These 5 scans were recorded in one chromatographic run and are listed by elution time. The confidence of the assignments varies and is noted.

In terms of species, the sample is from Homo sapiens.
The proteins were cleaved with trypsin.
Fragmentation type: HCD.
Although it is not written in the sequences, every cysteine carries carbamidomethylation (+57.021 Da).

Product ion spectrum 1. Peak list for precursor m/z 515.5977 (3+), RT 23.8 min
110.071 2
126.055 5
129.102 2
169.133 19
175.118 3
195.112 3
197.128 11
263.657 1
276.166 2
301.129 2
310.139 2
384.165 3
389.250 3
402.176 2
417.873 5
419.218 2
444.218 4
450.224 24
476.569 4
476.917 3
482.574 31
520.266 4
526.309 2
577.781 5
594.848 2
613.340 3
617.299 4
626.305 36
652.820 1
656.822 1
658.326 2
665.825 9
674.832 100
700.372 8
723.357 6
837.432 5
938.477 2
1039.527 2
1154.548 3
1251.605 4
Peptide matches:
- VPPPDTTHSSHITR | 99%
Annotated peaks:
* 110.071 = immonium H
* 169.133 = a2+
* 175.118 = y1+
* 195.112 = internal-PP
* 197.128 = b2+
* 263.657 = y4++
* 276.166 = y2+
* 310.139 = internal-PPD
* 389.250 = y3+
* 417.873 = y11+++
* 419.218 = y7++
* 450.224 = y12+++
* 482.574 = y13+++
* 520.266 = y9++
* 526.309 = y4+
* 577.781 = y10++
* 613.340 = y5+
* 617.299 = y11-H2O++
* 626.305 = y11++
* 665.825 = y12-H2O++
* 674.832 = y12++
* 700.372 = y6+
* 723.357 = y13++
* 837.432 = y7+
* 938.477 = y8+
* 1039.527 = y9+
* 1154.548 = y10+
* 1251.605 = y11+

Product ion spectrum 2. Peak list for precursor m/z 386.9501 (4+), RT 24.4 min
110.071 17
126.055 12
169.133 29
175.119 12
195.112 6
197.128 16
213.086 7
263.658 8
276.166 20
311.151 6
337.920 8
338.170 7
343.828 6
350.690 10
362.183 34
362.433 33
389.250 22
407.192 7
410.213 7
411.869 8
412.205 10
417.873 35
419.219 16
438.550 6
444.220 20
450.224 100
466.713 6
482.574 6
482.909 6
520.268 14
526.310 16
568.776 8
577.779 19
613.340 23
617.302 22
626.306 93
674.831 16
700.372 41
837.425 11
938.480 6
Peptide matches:
- VPPPDTTHSSHITR | 99%
Annotated peaks:
* 110.071 = immonium H
* 169.133 = a2+
* 175.119 = y1+
* 195.112 = internal-PP
* 197.128 = b2+
* 213.086 = internal-PD
* 263.658 = y4++
* 276.166 = y2+
* 337.920 = y12++++
* 338.170 = y12++++ iso1
* 350.690 = y6++
* 362.183 = y13++++
* 362.433 = y13++++ iso1
* 389.250 = y3+
* 407.192 = internal-PPPD
* 410.213 = y7-H2O++
* 417.873 = y11+++
* 419.219 = y7++
* 450.224 = y12+++
* 482.574 = y13+++
* 482.909 = y13+++ iso1
* 520.268 = y9++
* 526.310 = y4+
* 568.776 = y10-H2O++
* 577.779 = y10++
* 613.340 = y5+
* 617.302 = y11-H2O++
* 626.306 = y11++
* 674.831 = y12++
* 700.372 = y6+
* 837.425 = y7+
* 938.480 = y8+

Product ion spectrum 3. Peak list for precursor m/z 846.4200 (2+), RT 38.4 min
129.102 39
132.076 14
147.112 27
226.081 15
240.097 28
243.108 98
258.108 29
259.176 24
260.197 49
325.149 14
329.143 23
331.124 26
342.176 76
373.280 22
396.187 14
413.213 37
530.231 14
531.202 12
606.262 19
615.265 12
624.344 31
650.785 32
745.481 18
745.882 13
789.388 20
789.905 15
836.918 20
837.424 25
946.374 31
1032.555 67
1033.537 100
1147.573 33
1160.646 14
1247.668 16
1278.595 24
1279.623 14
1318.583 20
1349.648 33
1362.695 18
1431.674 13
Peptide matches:
- [Carbamyl]-ASGADSKGDDLSTAILK | 90%
Annotated peaks:
* 129.102 = y1-H2O+
* 147.112 = y1+
* 260.197 = y2+
* 331.124 = internal-SGAD
* 373.280 = y3+
* 624.344 = y12++
* 745.481 = y7+
* 745.882 = y15++
* 837.424 = parent-H2O++
* 1032.555 = y10+
* 1160.646 = y11+
* 1247.668 = y12+
* 1362.695 = y13+

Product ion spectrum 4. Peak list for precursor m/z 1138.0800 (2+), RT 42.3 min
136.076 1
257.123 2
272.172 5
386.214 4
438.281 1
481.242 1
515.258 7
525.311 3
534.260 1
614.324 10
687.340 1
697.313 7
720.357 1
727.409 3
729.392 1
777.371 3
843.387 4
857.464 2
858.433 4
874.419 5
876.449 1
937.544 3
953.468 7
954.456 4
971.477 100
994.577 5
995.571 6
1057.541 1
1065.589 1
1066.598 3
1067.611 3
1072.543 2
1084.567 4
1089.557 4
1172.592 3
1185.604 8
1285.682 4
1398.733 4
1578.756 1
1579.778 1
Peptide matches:
- AQGLYETINVTIPPGTQTDQK with an M+1 precursor | 90%
Annotated peaks:
* 136.076 = immonium Y
* 257.123 = b3+
* 481.242 = internal-PPGTQ
* 515.258 = b5-H2O+
* 720.357 = y6+
* 777.371 = y7+
* 858.433 = b8-H2O+
* 874.419 = y8+
* 876.449 = b8+
* 953.468 = y9-H2O+
* 954.456 = y9-NH3+
* 971.477 = y9+
* 1072.543 = b10-NH3+
* 1084.567 = y10+
* 1089.557 = b10+
* 1172.592 = b11-H2O+
* 1185.604 = y11+
* 1285.682 = b12-H2O+
* 1398.733 = y13+

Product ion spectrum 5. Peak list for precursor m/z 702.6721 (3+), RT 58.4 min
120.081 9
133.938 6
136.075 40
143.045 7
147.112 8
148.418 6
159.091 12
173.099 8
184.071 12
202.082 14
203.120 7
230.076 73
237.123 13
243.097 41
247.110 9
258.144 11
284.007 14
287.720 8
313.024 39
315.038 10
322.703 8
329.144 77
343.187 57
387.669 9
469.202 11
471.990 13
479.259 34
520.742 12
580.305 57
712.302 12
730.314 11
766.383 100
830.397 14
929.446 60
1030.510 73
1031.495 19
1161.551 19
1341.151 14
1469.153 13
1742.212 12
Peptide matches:
- NDVMLSAVVM[Oxidation]TYWTNFAK | 65%
- NDVM[Oxidation]LSAVVMTYWTNFAK | 35%
Annotated peaks for the first candidate:
* 120.081 = immonium F
* 136.075 = immonium Y
* 147.112 = y1+
* 159.091 = immonium W
* 202.082 = a2+
* 230.076 = b2+
* 247.110 = internal-VM[Oxidation]
* 258.144 = internal-SAV
* 329.144 = b3+
* 479.259 = y4+
* 580.305 = y5+
* 766.383 = y6+
* 830.397 = b8+
* 929.446 = y7+